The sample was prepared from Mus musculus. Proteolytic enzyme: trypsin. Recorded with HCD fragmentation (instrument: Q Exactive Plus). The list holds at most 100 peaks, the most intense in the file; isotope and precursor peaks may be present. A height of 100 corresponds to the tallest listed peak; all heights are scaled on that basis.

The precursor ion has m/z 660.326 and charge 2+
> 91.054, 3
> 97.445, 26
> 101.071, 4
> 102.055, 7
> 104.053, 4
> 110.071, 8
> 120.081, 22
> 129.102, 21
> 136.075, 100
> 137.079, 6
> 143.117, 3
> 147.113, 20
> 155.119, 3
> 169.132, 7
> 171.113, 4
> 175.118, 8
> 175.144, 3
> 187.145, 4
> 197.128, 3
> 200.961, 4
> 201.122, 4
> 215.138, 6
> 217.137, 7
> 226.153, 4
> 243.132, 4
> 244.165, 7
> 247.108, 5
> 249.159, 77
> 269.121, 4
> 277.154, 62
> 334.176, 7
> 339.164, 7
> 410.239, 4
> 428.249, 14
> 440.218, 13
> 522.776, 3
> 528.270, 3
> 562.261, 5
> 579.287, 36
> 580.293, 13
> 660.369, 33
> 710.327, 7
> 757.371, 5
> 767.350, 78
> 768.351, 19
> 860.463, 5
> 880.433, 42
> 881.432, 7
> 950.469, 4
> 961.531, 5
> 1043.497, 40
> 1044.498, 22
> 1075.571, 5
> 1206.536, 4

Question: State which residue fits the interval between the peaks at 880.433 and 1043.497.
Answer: Gap 163.064: tyrosine (Y), residue mass 163.063.

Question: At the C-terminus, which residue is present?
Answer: Arginine, written R.

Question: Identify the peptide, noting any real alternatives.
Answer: LYYLGMPYGSR
Confidence: 99%

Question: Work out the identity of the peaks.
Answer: 104.05 M immonium, 136.08 Y immonium, 137.08 Y immonium+i, 143.12 int(LG-CO), 171.11 int(LG), 175.12 y1, 249.16 a2, 277.15 b2, 334.18 int(YLG), 440.22 b3, 562.26 y5-NH3, 579.29 y5, 580.29 y5+i, 710.33 y6, 767.35 y7, 768.35 y7+i, 880.43 y8, 881.43 y8+i, 1043.50 y9, 1044.50 y9+i

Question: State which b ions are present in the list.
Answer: b2 and b3.

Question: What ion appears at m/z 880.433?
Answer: The ion y8 accounts for m/z 880.433: the last 8 residues (LGMPYGSR), charge 1+.